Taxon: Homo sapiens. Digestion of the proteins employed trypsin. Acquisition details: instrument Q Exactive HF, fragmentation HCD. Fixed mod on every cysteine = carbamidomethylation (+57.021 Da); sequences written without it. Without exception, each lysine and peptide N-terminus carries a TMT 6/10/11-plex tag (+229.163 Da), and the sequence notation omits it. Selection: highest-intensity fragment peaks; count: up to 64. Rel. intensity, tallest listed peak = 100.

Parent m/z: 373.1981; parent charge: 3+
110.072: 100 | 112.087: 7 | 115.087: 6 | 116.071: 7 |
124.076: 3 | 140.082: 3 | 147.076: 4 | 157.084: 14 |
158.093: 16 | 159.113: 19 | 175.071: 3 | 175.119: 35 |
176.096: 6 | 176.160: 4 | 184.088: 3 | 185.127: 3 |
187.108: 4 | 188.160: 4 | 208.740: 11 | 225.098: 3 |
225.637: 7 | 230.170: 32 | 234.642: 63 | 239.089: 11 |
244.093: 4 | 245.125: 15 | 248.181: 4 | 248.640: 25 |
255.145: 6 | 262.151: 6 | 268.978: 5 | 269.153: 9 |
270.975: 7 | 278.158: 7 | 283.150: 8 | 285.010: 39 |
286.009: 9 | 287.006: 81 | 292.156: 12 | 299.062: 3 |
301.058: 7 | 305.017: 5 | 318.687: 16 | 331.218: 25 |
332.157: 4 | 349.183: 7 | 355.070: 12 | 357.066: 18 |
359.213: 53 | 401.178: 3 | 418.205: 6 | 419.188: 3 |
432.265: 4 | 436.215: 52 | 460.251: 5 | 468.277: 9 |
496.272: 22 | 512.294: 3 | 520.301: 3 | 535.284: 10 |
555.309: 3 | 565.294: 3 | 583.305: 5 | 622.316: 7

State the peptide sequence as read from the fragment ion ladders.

The precursor ion (m/z 373.1981, charge 3+) has a neutral mass of 1116.572 Da.

y series, read from the C-terminus, beginning at water plus a proton (19.018):
y1 175.119: +156.101 = R
y2 262.151: +87.032 = S
y3 349.183: +87.032 = S
y4 436.215: +87.032 = S
y5 535.284: +99.069 = V
y6 622.316: +87.032 = S
How far from the last y ion to MH+? 495.26 = a gap, perhaps E + H, after taking off the terminal +229.16

b-ion series, N-terminus onward, starting at 1.007 (a proton):
b1 359.213: +358.206 = E with the terminal +229.16
b2 496.272: +137.059 = H
b3 583.305: +87.033 = S

For the matched peptide, EHSVSSSR, the calculated mass is 1116.573 Da.

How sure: 99%
Matched peaks:
ion	m/z
H immonium	110.072
R-NH3 immonium	112.087
internal-SS-CO	147.076
y1-NH3	158.093
internal-SV-CO	159.113
internal-SS	175.071
y1	175.119
internal-SV	187.108
internal-HS	225.098
cleaved tag	230.170
y2-NH3	245.125
b2 2+	248.640
y2	262.151
b3-H2O 2+	283.150
b3 2+	292.156
a1	331.218
y3-NH3	332.157
y3	349.183
b1	359.213
y4-H2O	418.205
y4-NH3	419.188
y4	436.215
a2	468.277
b2	496.272
y5	535.284
a3	555.309
b3-H2O	565.294
b3	583.305
y6	622.316